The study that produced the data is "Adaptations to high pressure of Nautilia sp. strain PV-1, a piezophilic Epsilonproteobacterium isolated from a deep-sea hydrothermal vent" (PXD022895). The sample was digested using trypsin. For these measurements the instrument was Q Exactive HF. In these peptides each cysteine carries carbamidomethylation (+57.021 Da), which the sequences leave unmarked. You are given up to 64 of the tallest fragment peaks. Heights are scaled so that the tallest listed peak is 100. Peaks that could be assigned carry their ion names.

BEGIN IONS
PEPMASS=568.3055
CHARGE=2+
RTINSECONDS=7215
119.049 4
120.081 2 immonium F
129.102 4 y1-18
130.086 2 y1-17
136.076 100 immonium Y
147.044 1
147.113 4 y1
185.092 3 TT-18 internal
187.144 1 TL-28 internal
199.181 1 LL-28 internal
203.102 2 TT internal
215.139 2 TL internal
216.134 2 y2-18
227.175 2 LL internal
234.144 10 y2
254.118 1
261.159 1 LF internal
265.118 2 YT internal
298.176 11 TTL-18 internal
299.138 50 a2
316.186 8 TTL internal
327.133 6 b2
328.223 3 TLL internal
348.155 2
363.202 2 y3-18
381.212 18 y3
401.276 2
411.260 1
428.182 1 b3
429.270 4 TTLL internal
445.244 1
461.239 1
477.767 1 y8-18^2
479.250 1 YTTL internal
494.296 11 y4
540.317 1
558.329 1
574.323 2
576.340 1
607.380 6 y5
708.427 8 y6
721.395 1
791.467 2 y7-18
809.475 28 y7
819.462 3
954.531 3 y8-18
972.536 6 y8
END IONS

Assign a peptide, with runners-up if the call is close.
* YYTTLLFSK, 0.99

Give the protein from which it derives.
Membrane protein insertase YidC (yidC, B9L9D7, Nautilia profundicola), residues 243 to 251.

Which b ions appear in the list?
b2 and b3.

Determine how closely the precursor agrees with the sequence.
The deviation from the calculated m/z of 568.3053 is +0.3 ppm.